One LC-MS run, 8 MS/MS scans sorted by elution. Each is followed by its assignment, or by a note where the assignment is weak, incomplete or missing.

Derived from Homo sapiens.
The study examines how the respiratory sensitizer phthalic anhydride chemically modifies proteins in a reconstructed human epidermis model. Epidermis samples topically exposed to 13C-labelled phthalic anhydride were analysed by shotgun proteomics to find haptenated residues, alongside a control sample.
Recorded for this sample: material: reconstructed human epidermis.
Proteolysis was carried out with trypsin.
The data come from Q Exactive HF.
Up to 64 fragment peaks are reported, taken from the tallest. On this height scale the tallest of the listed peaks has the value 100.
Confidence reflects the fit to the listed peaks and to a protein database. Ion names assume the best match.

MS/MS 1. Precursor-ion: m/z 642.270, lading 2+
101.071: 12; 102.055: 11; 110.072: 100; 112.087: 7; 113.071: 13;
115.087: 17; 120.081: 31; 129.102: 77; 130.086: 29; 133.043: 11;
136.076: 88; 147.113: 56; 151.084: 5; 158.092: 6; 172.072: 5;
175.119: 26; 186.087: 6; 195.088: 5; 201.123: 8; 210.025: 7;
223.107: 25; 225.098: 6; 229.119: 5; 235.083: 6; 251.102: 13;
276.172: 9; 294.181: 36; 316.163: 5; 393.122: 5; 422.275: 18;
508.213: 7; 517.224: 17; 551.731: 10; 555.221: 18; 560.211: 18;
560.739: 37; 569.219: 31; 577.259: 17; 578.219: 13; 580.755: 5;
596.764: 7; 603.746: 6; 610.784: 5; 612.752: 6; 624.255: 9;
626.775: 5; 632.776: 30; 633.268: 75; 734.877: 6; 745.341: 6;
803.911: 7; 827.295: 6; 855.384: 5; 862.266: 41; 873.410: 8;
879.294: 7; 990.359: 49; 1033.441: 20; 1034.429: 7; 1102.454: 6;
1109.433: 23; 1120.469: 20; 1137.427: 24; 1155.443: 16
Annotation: 101.071 -> immonium Q, 120.081 -> immonium F, 129.102 -> y1-H2O, 130.086 -> y1-NH3, 133.043 -> immonium C(cam), 136.076 -> immonium Y, 147.113 -> y1, 223.107 -> a2, 251.102 -> b2, 276.172 -> y2-H2O, 294.181 -> y2, 393.122 -> b3-H2O, 422.275 -> y3, 508.213 -> y8-H2O²⁺, 517.224 -> y8²⁺, 551.731 -> y9-H2O²⁺, 560.211 -> b9-H2O²⁺, 560.739 -> y9²⁺, 569.219 -> b9²⁺, 633.268 -> p-H2O²⁺, 862.266 -> b7, 873.410 -> y7, 990.359 -> b8, 1033.441 -> y8, 1102.454 -> y9-H2O, 1109.433 -> a9, 1120.469 -> y9, 1137.427 -> b9
Putative IDs:
1) YSC(+57.02)QEGDKFK with a sodium ion in place of a proton (+21.982 Da) (unlocalised) - fairly confident
Organism: Homo sapiens

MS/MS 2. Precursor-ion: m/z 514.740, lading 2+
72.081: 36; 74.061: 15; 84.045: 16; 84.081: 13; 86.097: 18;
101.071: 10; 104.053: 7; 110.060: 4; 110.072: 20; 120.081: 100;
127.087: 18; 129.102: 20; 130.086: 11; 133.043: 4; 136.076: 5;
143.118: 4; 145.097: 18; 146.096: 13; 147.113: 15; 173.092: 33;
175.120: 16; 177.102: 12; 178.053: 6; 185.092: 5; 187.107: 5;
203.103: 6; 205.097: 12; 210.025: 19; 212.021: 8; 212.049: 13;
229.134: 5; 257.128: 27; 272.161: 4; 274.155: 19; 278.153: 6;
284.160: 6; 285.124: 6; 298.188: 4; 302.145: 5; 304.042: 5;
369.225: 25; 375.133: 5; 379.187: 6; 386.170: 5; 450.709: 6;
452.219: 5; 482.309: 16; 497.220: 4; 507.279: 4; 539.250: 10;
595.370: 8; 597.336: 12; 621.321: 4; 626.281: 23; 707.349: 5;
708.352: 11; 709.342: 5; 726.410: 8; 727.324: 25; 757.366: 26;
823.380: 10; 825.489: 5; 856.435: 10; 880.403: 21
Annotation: 74.061 -> immonium T, 84.045 -> immonium Q-NH3, 84.081 -> immonium K-NH3, 101.071 -> immonium Q, 104.053 -> immonium M, 120.081 -> immonium F, 127.087 -> a1, 129.102 -> y1-H2O, 130.086 -> y1-NH3, 147.113 -> y1, 274.155 -> a2, 278.153 -> y2, 285.124 -> b2-NH3, 386.170 -> b3-NH3, 452.219 -> y4, 539.250 -> y5, 626.281 -> y6, 727.324 -> y7
Putative IDs:
1) (+26.02)-QFTSSSSMK - leaning

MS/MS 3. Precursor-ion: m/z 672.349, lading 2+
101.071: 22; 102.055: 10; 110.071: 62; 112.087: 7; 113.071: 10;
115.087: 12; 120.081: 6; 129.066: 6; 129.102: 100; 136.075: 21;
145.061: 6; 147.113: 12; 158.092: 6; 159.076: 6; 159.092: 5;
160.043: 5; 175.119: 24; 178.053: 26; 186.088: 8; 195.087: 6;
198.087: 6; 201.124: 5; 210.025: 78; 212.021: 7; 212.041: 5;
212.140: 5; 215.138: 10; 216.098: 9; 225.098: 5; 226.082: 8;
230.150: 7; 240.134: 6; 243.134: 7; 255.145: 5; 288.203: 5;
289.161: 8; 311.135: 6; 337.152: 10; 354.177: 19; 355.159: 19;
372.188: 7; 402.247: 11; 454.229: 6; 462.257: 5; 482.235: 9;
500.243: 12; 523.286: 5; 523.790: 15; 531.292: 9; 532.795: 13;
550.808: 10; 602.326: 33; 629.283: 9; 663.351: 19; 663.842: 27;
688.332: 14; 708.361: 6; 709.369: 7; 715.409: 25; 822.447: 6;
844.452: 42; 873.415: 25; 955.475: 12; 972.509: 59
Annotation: 101.071 -> immonium Q, 102.055 -> immonium E, 112.087 -> immonium R-NH3, 158.092 -> y1-NH3, 175.119 -> y1, 216.098 -> a2, 226.082 -> b2-H2O, 289.161 -> y2, 354.177 -> b3-H2O, 355.159 -> b3-NH3, 372.188 -> b3, 402.247 -> y3, 482.235 -> b4-H2O, 500.243 -> b4, 531.292 -> y4, 550.808 -> y9²⁺, 602.326 -> y5, 629.283 -> b5, 663.351 -> p-H2O²⁺, 663.842 -> p-NH3²⁺, 715.409 -> y6, 844.452 -> y7, 955.475 -> y8-NH3, 972.509 -> y8
Putative IDs:
1) (+27.99)-NTKQEIAEINR - leaning
2) NTK(+27.99)QEIAEINR - doubtful
Too few site-determining ions to place the modification firmly.

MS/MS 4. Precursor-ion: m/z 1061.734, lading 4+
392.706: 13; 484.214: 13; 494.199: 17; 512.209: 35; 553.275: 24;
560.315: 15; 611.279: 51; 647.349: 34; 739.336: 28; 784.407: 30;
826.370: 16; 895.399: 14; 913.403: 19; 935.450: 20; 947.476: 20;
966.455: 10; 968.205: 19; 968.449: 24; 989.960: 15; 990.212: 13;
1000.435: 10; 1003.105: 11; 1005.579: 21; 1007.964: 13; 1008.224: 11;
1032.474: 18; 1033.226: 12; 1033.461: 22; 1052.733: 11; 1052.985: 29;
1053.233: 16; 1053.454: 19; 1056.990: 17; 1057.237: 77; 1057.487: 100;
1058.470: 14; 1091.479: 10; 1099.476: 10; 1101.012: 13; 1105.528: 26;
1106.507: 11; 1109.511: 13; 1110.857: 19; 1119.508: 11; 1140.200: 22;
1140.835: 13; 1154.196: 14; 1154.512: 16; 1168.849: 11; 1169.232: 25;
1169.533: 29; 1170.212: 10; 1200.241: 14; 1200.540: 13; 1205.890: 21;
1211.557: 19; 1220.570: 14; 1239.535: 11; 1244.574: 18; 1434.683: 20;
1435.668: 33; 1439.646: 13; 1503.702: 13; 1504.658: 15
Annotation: 392.706 -> y7²⁺, 484.214 -> a5, 494.199 -> b5-H2O, 512.209 -> b5, 553.275 -> y10²⁺, 560.315 -> y5, 611.279 -> b6, 647.349 -> y6, 739.336 -> b7, 784.407 -> y7, 826.370 -> b8, 895.399 -> b9-H2O, 913.403 -> b9, 935.450 -> y17²⁺, 947.476 -> y8, 1032.474 -> y19²⁺, 1056.990 -> p-H2O⁴⁺, 1057.237 -> p-NH3⁴⁺, 1057.487 -> p-NH3⁴⁺ isotope, 1099.476 -> b32³⁺, 1101.012 -> y20²⁺, 1105.528 -> y10, 1109.511 -> b11, 1110.857 -> y31³⁺, 1168.849 -> y33³⁺, 1211.557 -> y34³⁺, 1220.570 -> y11, 1244.574 -> y35³⁺, 1435.668 -> y13, 1439.646 -> b14, 1503.702 -> y28²⁺
Putative IDs:
1) DTASHVQSSPVQSDSSTAKEHGHFSSLSQDSAYHSGIQSR picked at isotope +1 - tentative
2) DTASHVQSSPVQ(+0.98)SDSSTAKEHGHFSSLSQDSAYHSGIQSR - doubtful
Either deamidation, or the instrument picked a heavier isotope.
Organism: Homo sapiens

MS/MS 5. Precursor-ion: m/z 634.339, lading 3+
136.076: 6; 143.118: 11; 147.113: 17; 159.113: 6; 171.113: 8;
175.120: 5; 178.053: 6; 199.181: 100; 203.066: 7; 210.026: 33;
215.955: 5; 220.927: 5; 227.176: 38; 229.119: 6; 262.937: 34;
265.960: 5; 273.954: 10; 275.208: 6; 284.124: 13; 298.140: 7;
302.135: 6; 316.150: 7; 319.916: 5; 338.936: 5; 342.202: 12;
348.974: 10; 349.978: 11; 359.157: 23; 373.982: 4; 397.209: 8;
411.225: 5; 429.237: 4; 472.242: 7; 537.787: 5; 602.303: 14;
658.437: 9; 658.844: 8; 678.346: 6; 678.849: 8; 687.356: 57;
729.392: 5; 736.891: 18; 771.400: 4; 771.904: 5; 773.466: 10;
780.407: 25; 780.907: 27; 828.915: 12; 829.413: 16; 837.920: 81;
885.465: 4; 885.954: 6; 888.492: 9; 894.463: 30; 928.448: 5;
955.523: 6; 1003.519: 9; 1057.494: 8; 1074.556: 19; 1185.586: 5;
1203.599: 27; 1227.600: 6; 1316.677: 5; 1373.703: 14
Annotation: 147.113 -> y1, 199.181 -> a2, 203.066 -> int DS, 227.176 -> b2, 229.119 -> int LD, 275.208 -> y2, 284.124 -> int DSV-H2O, 298.140 -> int LDS-H2O, 302.135 -> int DSV, 316.150 -> int LDS, 342.202 -> b3, 411.225 -> b4-H2O, 429.237 -> b4, 678.346 -> y11-H2O²⁺, 678.849 -> y11-NH3²⁺, 687.356 -> y11²⁺, 736.891 -> y12²⁺, 771.400 -> y13-H2O²⁺, 771.904 -> y13-H2O²⁺ isotope, 780.407 -> y13²⁺, 780.907 -> y13²⁺ isotope, 828.915 -> y14-H2O²⁺, 829.413 -> y14-NH3²⁺, 837.920 -> y14²⁺, 885.465 -> y15-H2O²⁺, 885.954 -> y15-NH3²⁺, 894.463 -> y15²⁺, 1373.703 -> y11
Putative IDs:
1) LLDSVEQDFH(+15.99)LEIAKK - doubtful

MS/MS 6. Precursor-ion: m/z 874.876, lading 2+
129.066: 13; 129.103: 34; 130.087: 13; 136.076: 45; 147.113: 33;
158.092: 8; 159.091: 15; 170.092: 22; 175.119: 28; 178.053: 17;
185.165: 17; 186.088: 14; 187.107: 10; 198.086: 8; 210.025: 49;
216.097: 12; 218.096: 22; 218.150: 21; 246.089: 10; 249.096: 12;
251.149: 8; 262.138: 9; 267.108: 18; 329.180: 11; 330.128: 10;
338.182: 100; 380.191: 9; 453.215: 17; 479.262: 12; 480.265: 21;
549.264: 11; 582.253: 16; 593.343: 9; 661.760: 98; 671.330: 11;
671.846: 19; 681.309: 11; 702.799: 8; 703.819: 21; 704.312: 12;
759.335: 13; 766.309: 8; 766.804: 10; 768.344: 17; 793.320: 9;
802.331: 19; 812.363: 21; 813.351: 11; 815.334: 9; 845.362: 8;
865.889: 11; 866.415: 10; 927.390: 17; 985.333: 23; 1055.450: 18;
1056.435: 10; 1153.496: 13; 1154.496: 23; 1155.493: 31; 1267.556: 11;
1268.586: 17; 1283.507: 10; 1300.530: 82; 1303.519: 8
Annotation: 129.103 -> y1-H2O, 130.087 -> y1-NH3, 136.076 -> immonium Y, 147.113 -> y1, 187.107 -> a2, 218.150 -> y2, 329.180 -> y3-H2O, 330.128 -> b3, 766.309 -> b7, 793.320 -> b14-NH3²⁺
Putative IDs:
1) DVDAAYMNKVELEAK and an iron(III) ion in place of three protons (+52.911 Da), position not fixed by the fragments - tentative

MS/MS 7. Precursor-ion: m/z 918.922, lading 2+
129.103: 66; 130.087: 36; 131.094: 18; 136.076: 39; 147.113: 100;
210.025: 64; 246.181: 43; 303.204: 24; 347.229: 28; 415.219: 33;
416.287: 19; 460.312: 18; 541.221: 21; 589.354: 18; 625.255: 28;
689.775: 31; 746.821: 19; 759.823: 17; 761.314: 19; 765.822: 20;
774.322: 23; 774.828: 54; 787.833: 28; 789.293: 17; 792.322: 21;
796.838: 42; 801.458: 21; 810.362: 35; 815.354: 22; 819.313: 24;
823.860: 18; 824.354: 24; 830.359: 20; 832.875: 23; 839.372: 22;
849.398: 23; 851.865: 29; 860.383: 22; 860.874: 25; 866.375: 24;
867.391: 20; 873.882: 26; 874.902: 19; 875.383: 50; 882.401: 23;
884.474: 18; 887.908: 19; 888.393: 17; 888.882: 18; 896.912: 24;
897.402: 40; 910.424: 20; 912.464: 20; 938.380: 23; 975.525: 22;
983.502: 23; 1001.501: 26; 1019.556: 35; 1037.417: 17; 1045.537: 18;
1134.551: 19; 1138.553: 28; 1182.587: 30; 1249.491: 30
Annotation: 129.103 -> y1-H2O, 130.087 -> y1-NH3, 147.113 -> y1, 246.181 -> y2, 347.229 -> y3, 415.219 -> b4, 460.312 -> y4, 589.354 -> y5, 860.383 -> y15-H2O²⁺, 860.874 -> y15-NH3²⁺, 912.464 -> b8, 983.502 -> b9
Putative IDs:
1) VSLDVNHFAPDELTVK with an iron(III) ion in place of three protons (+52.911 Da); the site is not settled - fairly confident
Organism: Homo sapiens

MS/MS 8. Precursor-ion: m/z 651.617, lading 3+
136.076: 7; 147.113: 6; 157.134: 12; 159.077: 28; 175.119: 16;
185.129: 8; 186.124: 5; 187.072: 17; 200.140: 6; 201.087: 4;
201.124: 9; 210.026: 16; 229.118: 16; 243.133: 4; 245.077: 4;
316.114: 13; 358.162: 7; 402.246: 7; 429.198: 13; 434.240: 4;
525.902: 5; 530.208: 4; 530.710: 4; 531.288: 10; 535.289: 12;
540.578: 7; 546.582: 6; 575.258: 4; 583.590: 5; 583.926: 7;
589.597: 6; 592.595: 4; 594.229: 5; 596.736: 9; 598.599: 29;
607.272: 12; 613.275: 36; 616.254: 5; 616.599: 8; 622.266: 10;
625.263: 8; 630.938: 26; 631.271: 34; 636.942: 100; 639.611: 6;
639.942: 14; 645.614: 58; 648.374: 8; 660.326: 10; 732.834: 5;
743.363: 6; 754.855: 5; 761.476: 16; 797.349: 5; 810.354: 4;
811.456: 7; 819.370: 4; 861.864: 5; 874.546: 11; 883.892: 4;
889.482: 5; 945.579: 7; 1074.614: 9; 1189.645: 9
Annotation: 159.077 -> a2, 175.119 -> y1, 187.072 -> b2, 316.114 -> b3, 402.246 -> y3, 531.288 -> y4, 546.582 -> y12³⁺, 589.597 -> y13³⁺, 596.736 -> b9²⁺, 613.275 -> y14³⁺, 645.614 -> p-H2O³⁺, 660.326 -> y5, 743.363 -> y6-H2O, 819.370 -> y12²⁺, 883.892 -> y13²⁺, 889.482 -> y7
Putative IDs:
1) DAEEWFFTKTEELNR + a calcium ion in place of two protons (+37.947 Da) (site open) - fairly confident
Organism: Homo sapiens